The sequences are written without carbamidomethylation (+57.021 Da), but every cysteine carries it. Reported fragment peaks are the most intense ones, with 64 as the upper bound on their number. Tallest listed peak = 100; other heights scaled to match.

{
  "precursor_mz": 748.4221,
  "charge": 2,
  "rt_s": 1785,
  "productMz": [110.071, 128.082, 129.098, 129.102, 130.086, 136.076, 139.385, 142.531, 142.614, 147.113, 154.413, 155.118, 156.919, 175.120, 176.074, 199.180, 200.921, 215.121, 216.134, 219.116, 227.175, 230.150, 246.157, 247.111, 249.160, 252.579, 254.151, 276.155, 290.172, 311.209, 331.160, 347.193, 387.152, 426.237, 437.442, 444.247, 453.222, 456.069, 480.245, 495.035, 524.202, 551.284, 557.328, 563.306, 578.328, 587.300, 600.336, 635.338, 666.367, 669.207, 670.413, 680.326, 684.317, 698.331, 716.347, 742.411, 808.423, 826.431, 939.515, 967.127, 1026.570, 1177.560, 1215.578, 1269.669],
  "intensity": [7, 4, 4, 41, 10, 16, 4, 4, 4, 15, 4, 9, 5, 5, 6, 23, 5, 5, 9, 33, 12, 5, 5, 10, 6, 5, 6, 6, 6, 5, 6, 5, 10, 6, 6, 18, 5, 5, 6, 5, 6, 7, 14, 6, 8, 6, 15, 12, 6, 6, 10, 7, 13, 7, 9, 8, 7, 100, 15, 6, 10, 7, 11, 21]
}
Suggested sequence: ILDSKIPEGPVAEK
Confidence in the match: 0.98
Other candidates: -
Modified residues: none; Calculated mass: 1494.8294 Da; Error: +0.2 ppm; Matched intensity: 55%; Bond coverage: 7 of 13; Source protein: succinate dehydrogenase (sdhA, A0A0S3UKA6); Observed mass: 1494.830 Da
Peak annotations:
* 129.10 = y1-18
* 130.09 = y1-17
* 147.11 = y1
* 199.18 = a2
* 216.13 = internal-SK
* 227.18 = b2
* 254.15 = internal-GPV
* 276.16 = y2
* 331.16 = internal-DSK
* 347.19 = y3
* 444.25 = internal-LDSK
* 480.25 = internal-PEGPV
* 551.28 = internal-PEGPVA
* 557.33 = b5
* 600.34 = y6
* 635.34 = y12^2
* 666.37 = b13-18^2
* 670.41 = b6
* 808.42 = y8-18
* 826.43 = y8
* 939.52 = y9
* 1269.67 = y12

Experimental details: The sample was taken from Prevotella intermedia ATCC 25611 = DSM 20706. The sample: strain: ATCC 25611. The sample was digested using trypsin. The measurements were made on Orbitrap Fusion Lumos.